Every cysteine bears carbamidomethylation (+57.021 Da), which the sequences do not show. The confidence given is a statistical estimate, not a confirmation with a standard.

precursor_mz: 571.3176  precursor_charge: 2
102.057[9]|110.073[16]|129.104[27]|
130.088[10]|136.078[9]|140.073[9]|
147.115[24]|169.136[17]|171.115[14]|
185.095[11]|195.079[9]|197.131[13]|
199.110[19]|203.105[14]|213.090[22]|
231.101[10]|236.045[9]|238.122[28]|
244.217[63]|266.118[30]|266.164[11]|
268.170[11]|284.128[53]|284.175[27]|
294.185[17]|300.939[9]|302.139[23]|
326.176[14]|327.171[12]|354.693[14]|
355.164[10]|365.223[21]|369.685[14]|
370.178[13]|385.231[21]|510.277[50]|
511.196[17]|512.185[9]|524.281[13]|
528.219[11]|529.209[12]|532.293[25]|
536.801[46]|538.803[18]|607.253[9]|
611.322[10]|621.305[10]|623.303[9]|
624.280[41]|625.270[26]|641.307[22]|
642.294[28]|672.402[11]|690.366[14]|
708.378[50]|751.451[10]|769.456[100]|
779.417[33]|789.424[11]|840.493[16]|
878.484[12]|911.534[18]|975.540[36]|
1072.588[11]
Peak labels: 147.12 = y1+; 672.40 = y6+; 769.46 = y7+; 385.23 = y7++; 840.49 = y8+; 911.53 = y9+; 231.10 = b2+; 302.14 = b3+; 129.10 = y1-H2O+; 130.09 = y1-NH3+; 751.45 = y7-H2O+; 213.09 = b2-H2O+; 284.13 = b3-H2O+; 355.16 = b4-H2O+; 102.06 = a1+; 203.11 = a2+; 326.18 = internal PVE; 524.28 = internal PTPVE
Proposed peptides: {"ETAAPTPVEVK": "99%"}
Modified residues: none; Matched intensity: 31%; Cleavages seen: 5 of 10

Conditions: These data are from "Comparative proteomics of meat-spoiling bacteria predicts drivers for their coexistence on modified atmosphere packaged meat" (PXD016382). Sample details: material: bacterial cells; medium: meat simulation medium; time: exponential growth phase. Enzyme: trypsin. Acquisition details: instrument Q Exactive HF-X, fragmentation HCD.